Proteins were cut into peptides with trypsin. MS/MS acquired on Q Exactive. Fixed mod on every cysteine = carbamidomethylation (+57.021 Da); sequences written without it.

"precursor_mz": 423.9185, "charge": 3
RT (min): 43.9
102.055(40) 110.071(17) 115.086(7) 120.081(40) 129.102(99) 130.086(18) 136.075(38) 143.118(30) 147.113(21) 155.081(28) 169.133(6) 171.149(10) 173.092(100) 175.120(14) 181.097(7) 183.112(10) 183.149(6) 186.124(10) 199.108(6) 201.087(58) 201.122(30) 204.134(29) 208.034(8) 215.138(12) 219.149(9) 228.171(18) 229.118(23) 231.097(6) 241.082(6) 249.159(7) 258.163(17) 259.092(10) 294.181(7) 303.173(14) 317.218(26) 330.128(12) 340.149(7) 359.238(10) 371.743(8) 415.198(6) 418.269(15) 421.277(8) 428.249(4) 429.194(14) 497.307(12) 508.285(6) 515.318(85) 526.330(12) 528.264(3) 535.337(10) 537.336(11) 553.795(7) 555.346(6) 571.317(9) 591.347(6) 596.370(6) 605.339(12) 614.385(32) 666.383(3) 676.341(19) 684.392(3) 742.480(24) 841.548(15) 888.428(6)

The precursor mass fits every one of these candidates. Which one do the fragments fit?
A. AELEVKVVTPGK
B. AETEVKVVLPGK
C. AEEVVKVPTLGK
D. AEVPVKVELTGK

C, that is, AEEVVKVPTLGK.

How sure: 0.99
Peak identities: 102.055 (imm. E), 129.102 (y1-H2O), 130.086 (y1-NH3), 147.113 (y1), 173.092 (a2), 181.097 (internal-PT-H2O), 186.124 (y2-H2O), 199.108 (internal-PT), 201.087 (b2), 201.122 (y4-NH3++), 204.134 (y2), 215.138 (internal-TL), 228.171 (internal-VK), 229.118 (internal-EV), 231.097 (internal-EE-CO), 241.082 (internal-EE-H2O), 249.159 (y5-H2O++), 258.163 (y5++), 259.092 (internal-EE), 317.218 (y3), 330.128 (b3), 371.743 (y7++), 418.269 (y4), 421.277 (y8++), 429.194 (b4), 497.307 (y5-H2O), 515.318 (y5), 526.330 (y10-H2O++), 528.264 (b5), 535.337 (y10++), 596.370 (y6-H2O), 614.385 (y6), 742.480 (y7), 841.548 (y8)